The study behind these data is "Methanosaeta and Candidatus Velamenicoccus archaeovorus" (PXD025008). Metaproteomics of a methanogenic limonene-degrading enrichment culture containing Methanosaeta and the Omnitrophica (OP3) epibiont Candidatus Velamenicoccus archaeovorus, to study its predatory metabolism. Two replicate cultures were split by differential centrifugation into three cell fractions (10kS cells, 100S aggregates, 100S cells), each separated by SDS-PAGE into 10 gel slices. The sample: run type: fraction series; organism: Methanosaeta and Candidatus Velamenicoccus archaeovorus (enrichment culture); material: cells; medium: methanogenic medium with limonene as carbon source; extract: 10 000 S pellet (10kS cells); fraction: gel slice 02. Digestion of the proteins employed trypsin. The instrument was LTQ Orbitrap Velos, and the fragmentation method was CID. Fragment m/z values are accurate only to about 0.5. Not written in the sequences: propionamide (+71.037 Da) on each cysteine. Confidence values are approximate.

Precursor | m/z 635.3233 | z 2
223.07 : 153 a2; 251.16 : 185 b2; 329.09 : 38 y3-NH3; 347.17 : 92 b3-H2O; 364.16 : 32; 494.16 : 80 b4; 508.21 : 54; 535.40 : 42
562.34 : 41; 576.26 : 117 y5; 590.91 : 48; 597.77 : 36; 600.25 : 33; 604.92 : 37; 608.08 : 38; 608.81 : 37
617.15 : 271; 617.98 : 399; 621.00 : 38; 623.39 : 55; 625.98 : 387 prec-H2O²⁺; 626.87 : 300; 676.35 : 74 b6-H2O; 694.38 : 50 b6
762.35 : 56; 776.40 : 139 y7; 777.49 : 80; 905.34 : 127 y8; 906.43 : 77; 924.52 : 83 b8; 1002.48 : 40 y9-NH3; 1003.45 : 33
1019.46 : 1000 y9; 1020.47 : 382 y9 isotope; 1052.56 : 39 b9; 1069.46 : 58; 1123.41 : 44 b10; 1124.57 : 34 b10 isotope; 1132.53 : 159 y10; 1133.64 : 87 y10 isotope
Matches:
1. HINESITEQAK - confident
Modifications: none | Molecular formula: C53H88N16O20 | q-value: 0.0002 | Order taken from the database: S5-I6, T7-E8